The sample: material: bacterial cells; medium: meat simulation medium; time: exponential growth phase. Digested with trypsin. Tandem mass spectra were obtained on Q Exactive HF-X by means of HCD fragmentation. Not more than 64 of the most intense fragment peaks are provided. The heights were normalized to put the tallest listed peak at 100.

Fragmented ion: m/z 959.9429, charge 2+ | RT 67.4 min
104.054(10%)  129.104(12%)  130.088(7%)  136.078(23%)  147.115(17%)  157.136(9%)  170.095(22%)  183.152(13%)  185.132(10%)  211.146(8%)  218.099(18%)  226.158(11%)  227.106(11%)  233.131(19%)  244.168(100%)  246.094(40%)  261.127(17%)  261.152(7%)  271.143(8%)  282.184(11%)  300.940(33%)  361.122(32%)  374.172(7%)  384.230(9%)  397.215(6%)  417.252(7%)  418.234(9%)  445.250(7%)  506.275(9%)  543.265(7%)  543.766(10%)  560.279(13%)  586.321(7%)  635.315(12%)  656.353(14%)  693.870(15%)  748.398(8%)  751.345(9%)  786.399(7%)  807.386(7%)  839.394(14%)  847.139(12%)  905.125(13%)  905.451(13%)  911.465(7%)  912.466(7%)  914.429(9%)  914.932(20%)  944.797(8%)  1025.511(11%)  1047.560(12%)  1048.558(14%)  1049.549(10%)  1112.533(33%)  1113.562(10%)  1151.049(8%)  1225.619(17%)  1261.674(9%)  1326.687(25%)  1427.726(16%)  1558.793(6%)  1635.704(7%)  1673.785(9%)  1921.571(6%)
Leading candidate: NMDMTTLSNYLEEVMK, very high
Mods: none
Theoretical neutral mass: 1917.8522 Da
Intensity explained: 37%
Cleavages seen: 12 of 15
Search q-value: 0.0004
Precursor neutral mass: 1917.871 Da
Residues whose order the peaks leave open: N1-M2, E13-M15
Fragment matches: 147.12 -> y1+, 506.28 -> y4+, 635.32 -> y5+, 748.40 -> y6+, 911.47 -> y7+, 1025.51 -> y8+, 1112.53 -> y9+, 1225.62 -> y10+, 1326.69 -> y11+, 1427.73 -> y12+, 1673.79 -> y14+, 246.09 -> b2+, 361.12 -> b3+, 129.10 -> y1-H2O+, 130.09 -> y1-NH3+, 261.13 -> y2-NH3+, 218.10 -> a2+, 104.05 -> immonium M, 136.08 -> immonium Y, 912.47 -> y7+ isotope